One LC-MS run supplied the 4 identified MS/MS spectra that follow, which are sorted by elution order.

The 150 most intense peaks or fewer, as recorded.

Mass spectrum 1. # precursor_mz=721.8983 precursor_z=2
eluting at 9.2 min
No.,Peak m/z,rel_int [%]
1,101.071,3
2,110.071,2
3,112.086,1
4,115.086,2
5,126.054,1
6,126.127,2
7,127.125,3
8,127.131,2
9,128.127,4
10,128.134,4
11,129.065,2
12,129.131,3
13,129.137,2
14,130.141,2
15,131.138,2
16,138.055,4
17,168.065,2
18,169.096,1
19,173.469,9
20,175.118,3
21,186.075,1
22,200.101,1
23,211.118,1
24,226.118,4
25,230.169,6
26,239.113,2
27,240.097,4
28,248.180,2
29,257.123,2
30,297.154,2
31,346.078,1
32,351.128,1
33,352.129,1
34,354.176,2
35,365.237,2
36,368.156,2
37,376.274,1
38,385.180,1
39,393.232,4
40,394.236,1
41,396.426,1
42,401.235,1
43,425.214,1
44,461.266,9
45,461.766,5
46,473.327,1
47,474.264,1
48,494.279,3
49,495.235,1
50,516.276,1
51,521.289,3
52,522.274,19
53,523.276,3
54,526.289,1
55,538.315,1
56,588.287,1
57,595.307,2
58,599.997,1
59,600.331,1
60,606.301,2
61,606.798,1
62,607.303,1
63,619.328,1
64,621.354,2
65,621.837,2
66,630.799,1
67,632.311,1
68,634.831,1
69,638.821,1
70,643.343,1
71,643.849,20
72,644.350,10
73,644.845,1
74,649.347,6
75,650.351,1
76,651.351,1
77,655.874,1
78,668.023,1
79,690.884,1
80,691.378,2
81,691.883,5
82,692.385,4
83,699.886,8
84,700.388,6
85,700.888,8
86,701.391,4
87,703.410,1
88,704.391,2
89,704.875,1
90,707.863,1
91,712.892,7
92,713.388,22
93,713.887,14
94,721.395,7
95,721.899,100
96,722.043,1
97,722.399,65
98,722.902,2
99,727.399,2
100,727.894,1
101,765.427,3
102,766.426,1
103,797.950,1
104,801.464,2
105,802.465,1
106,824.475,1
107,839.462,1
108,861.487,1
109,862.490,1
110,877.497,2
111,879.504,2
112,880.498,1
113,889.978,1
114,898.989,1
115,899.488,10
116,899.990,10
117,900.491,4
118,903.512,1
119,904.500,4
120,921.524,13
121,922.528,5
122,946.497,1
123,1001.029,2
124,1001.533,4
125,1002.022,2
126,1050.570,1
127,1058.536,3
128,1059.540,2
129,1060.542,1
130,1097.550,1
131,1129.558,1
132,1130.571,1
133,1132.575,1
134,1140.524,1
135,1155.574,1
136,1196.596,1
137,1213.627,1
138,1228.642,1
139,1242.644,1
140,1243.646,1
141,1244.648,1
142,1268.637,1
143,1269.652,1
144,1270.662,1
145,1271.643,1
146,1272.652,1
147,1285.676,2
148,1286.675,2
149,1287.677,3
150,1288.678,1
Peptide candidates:
1) [TMT6plex]-YEPPPRPTTR, fairly confident
Cleavages seen: 5 of 9; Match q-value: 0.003; From protein: 26S proteasome regulatory subunit 4 homolog (CTHT_0068820, G0SH60); Residues whose order the peaks leave open: P4-R6, P7-T9
Peak assignments:
precursor++: 721.90
precursor++ 13C: 722.40
precursor-NH3++: 713.39
b2+: 522.27
precursor-NH3++ 13C: 713.89
y8+: 921.52
y8++: 461.27
precursor-H2O++: 712.89
intact tag: 230.17
y8+ 13C: 922.53
y8++ 13C: 461.77
b1+: 393.23
reporter ion: 128.13
y8-NH3+: 904.50
reporter ion: 128.13
a2+: 494.28
y1+: 175.12
reporter ion: 127.13
b2+ 13C: 523.28
reporter ion: 129.13
precursor++ 13C2: 722.90
reporter ion: 127.13
reporter ion: 129.14
reporter ion: 130.14
a1+: 365.24
reporter ion: 126.13
reporter ion: 131.14
y7+: 824.48
b1+ 13C: 394.24
b3+: 619.33
y8-H2O+: 903.51
y9+: 1050.57
y4+: 474.26
immonium R-NH3: 112.09

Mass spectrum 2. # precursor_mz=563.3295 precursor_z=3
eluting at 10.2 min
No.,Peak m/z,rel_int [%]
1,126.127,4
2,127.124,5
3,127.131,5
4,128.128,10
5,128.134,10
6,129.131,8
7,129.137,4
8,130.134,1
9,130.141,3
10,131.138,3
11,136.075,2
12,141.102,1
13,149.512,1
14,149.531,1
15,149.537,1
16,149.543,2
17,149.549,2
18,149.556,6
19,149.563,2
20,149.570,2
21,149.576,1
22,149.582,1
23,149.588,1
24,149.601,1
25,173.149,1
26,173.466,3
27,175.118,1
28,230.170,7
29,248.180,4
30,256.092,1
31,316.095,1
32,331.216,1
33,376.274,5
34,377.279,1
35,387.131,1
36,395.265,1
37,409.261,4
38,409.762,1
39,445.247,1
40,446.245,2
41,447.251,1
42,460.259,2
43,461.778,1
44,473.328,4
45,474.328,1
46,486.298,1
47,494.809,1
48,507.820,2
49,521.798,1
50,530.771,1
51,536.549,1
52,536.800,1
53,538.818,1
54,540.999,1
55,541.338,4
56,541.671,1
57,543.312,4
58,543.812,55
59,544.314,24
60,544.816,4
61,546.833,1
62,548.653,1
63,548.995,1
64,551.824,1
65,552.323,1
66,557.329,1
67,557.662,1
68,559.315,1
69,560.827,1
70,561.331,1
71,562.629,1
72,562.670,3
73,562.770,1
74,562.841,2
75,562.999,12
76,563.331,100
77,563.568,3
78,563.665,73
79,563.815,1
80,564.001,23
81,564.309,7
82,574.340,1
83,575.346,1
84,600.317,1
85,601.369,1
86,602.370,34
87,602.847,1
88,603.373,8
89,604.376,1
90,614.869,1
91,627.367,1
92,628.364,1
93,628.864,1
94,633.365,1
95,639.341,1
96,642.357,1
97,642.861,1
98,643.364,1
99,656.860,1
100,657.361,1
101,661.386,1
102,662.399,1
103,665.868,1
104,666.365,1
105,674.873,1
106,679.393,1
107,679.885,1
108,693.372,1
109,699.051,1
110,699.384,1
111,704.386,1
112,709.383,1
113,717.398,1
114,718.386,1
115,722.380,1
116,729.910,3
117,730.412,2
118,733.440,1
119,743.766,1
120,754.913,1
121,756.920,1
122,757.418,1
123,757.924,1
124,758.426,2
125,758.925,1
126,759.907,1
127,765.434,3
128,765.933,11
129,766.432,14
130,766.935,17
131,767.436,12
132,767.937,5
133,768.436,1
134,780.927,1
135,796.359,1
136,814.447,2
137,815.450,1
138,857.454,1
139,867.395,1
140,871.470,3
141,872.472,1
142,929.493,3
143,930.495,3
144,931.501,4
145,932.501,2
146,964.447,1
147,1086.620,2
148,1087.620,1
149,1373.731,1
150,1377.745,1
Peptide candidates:
1) [TMT6plex]-TEK[TMT6plex]PGDPEK[TMT6plex], confident
Cleavages seen: 6 of 8; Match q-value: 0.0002; From protein: Exocyst complex component EXO84 (CTHT_0034630, G0S6E5); Residues whose order the peaks leave open: P4-G5, P7-E8
Peak assignments:
precursor+++: 563.33
precursor+++ 13C: 563.67
b6++: 543.81
y3+: 602.37
b6++ 13C: 544.31
precursor+++ 13C2: 564.00
reporter ion: 128.13
reporter ion: 128.13
y3+ 13C: 603.37
reporter ion: 129.13
intact tag: 230.17
y1+: 376.27
reporter ion: 127.12
reporter ion: 127.13
b3++: 409.26
reporter ion: 129.14
reporter ion: 126.13
b6++ 13C2: 544.82
reporter ion: 131.14
y6+: 871.47
reporter ion: 130.14
b6+: 1086.62
b2+: 460.26
y7++: 614.87
y6+ 13C: 872.47
precursor-H2O+++: 557.33
b6+ 13C: 1087.62
b3++ 13C: 409.76
precursor-H2O+++ 13C: 557.66
y3+ 13C2: 604.38
b8++ 13C: 657.36
y4-H2O+: 699.38
b1+: 331.22
y8++: 679.39
internal K[TMT6plex]PGD: 627.37
b5++: 486.30
b8++: 656.86
y1+ 13C: 377.28
reporter ion: 130.13
y4+: 717.40

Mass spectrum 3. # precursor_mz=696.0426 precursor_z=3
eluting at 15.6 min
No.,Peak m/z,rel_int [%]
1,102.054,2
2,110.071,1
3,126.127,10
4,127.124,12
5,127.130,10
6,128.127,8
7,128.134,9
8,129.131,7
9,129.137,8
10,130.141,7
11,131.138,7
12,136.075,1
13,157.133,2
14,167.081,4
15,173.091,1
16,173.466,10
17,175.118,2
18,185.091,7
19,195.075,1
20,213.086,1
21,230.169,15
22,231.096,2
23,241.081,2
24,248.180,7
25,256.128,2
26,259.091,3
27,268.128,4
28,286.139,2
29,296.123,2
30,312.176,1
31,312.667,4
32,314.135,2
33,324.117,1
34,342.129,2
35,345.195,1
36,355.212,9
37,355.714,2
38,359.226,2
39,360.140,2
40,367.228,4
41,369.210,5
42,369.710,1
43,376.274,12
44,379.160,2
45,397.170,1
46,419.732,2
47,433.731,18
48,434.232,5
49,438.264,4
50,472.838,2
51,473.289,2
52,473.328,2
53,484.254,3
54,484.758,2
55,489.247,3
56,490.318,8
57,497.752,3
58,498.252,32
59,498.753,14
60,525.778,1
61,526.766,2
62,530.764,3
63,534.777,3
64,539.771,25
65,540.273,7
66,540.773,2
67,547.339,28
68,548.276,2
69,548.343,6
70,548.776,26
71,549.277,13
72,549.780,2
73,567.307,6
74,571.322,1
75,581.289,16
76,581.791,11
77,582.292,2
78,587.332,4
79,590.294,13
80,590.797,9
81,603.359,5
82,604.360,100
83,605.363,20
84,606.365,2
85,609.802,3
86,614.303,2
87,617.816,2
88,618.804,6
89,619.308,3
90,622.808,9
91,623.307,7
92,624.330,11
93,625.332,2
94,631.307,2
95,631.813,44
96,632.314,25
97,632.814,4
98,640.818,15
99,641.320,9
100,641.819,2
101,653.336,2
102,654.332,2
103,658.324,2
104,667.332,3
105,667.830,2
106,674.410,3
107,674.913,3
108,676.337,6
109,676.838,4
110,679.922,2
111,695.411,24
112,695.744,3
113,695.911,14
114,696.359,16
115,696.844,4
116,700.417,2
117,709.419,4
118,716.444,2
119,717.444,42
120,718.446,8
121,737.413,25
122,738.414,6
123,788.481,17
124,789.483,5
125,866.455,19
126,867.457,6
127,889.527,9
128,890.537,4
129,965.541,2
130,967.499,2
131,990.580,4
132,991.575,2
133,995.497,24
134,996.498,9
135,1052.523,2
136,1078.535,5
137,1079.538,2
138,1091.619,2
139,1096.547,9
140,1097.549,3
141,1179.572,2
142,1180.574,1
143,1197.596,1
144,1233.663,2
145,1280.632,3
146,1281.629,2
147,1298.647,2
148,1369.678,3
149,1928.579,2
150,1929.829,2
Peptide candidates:
1) [TMT6plex]-HAEGIEETTTALGGNK[TMT6plex], confident
Cleavages seen: 15 of 15; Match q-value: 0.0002; From protein: Uncharacterized protein (CTHT_0000610, G0RYU5); Residues whose order the peaks leave open: none
Peak assignments:
y4+: 604.36
y5+: 717.44
b7++: 498.25
y3+: 547.34
b8++: 548.78
b8-H2O++: 539.77
b5+: 737.41
b7+: 995.50
y4+ 13C: 605.36
b6+: 866.46
b6++: 433.73
y6+: 788.48
intact tag: 230.17
b10-H2O++: 640.82
b7++ 13C: 498.75
b9-H2O++: 590.29
b8++ 13C: 549.28
reporter ion: 127.12
y1+: 376.27
b4+: 624.33
reporter ion: 126.13
reporter ion: 127.13
b9-H2O++ 13C: 590.80
b8+: 1096.55
y7+: 889.53
b7+ 13C: 996.50
b10-H2O++ 13C: 641.32
reporter ion: 128.13
y5+ 13C: 718.45
y2+: 490.32
reporter ion: 129.14
reporter ion: 128.13
b8-H2O++ 13C: 540.27
reporter ion: 131.14
reporter ion: 129.13
reporter ion: 130.14
b5+ 13C: 738.41
b6+ 13C: 867.46
b3+: 567.31
b11-H2O++: 676.34
y3+ 13C: 548.34
b8-H2O+: 1078.54
y6+ 13C: 789.48
b6++ 13C: 434.23
b5++: 369.21
a5+: 709.42
b11-H2O++ 13C: 676.84
y7+ 13C: 890.54
y8+: 990.58
y4-NH3+: 587.33
b1+: 367.23
b2+: 438.26
b4++: 312.67
b8+ 13C: 1097.55
b10-H2O+: 1280.63
internal EE: 259.09
b11+: 1369.68
b7-H2O++: 489.25
b9-H2O+: 1179.57
immonium E: 102.05
internal EET: 360.14
b10-H2O+ 13C: 1281.63
a7+: 967.50
internal EET-H2O: 342.13
y8+ 13C: 991.58
b4+ 13C: 625.33
y5++: 359.23
b10-H2O++ 13C2: 641.82
b8++ 13C2: 549.78
b8-H2O+ 13C: 1079.54
y9+: 1091.62
y5-NH3+: 700.42
y4+ 13C2: 606.37
b8-H2O++ 13C2: 540.77
internal ET: 231.10
internal EE-H2O: 241.08
b10+: 1298.65
y2-NH3+: 473.29
immonium H: 110.07
b5++ 13C: 369.71
b9+: 1197.60
internal ET-H2O: 213.09
internal TA: 173.09
b9-H2O+ 13C: 1180.57

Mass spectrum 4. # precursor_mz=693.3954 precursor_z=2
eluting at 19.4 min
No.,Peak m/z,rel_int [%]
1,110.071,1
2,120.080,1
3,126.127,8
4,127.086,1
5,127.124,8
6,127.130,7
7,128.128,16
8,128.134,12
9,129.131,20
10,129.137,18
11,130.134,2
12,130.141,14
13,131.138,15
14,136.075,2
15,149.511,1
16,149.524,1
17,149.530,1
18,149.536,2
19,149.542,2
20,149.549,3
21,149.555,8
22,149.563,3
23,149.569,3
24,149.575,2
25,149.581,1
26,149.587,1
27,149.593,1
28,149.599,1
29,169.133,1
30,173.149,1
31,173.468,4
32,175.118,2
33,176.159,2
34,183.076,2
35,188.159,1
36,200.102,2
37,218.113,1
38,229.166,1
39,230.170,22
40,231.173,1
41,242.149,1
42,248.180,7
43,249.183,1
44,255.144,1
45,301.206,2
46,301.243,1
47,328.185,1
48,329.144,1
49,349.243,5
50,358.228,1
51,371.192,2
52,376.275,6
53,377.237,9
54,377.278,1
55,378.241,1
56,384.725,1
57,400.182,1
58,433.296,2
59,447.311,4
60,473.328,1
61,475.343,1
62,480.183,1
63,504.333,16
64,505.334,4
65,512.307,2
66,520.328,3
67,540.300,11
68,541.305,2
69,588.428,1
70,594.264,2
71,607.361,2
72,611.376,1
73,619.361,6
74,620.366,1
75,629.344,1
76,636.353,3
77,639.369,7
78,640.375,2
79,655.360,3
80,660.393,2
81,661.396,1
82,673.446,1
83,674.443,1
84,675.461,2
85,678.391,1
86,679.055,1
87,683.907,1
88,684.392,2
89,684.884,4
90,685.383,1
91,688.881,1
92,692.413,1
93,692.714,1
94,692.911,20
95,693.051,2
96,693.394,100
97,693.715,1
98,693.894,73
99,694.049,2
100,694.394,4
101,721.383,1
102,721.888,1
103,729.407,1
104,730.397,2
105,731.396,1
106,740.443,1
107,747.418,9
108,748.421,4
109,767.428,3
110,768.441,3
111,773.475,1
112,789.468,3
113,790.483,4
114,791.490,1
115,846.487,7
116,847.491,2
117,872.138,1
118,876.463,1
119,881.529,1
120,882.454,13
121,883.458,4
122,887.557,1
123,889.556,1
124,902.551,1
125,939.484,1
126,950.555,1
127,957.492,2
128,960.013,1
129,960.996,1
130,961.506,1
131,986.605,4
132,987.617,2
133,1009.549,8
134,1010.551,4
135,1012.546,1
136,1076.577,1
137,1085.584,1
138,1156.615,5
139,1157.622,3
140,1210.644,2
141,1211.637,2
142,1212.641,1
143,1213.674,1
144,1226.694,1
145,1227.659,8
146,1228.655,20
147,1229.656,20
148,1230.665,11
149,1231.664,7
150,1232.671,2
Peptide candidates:
1) [Acetyl]-SAQAPVDSLVK[TMT6plex], fairly confident
Cleavages seen: 8 of 10; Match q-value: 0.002; From protein: arginine--tRNA ligase (CTHT_0039930, G0S8Q1); Residues whose order the peaks leave open: S1-Q3
Peak assignments:
precursor++: 693.39
precursor++ 13C: 693.89
intact tag: 230.17
reporter ion: 129.13
reporter ion: 129.14
reporter ion: 128.13
reporter ion: 131.14
reporter ion: 130.14
reporter ion: 128.13
reporter ion: 126.13
reporter ion: 127.12
reporter ion: 127.13
y1+: 376.28
y7+: 986.61
precursor-NH3++: 684.88
y5+: 790.48
precursor++ 13C2: 694.39
y7+ 13C: 987.62
y4+: 675.46
b2-H2O+: 183.08
precursor-H2O++: 684.39
reporter ion: 130.13
b3+: 329.14
intact tag 13C: 231.17
precursor-NH3++ 13C: 685.38
y5+ 13C: 791.49
y6+: 889.56
b4+: 400.18
y2+: 475.34
y3+: 588.43
y1+ 13C: 377.28

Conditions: This sample is of Thermochaetoides thermophila origin. Sample conditions: strain: CGMCC 3.17990; material: mycelium; medium: CCM medium; time: 3 days growth; temperature: 30, 50 and 55 °C mixed in one TMT set; fraction: 9. Digestion enzyme: trypsin. Setup: Q Exactive Plus, HCD.